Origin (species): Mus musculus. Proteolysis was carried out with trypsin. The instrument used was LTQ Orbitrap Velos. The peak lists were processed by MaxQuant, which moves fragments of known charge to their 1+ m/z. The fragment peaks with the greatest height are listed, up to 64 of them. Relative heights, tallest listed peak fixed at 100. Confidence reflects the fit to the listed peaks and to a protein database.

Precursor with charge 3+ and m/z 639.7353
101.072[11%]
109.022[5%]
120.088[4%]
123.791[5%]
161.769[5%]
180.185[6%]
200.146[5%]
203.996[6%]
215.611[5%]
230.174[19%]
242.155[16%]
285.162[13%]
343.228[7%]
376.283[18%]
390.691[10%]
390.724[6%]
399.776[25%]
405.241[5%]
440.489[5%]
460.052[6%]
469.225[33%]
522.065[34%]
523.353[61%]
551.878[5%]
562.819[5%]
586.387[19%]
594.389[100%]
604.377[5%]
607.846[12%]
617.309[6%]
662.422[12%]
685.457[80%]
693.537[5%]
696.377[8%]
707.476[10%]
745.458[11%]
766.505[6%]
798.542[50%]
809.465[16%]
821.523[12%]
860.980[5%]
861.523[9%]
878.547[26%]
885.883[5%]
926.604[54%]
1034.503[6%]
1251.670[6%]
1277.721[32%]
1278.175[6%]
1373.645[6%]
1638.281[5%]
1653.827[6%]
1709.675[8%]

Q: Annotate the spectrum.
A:
- 594.389: y3
- 685.457: b5
- 523.353: y2
- 926.604: b7
- 798.542: b6
- 878.547: y6
- 586.387: b4
- 230.174: cleaved tag
- 376.283: y1
- 242.155: internal LQ
- 285.162: internal LGN
- 821.523: y5
- 101.072: immonium Q
- 707.476: y4
- 861.523: y6-NH3

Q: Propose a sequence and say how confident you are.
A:
- (+229.16)-VISGVLQLGNIAFK(+229.16) (0.99)

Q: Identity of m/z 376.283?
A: The signal at m/z 376.283 corresponds to y1, namely the last residue (K), charge 1+.

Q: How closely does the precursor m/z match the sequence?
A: That is an error of -1.2 ppm, since the calculated m/z is 639.7361.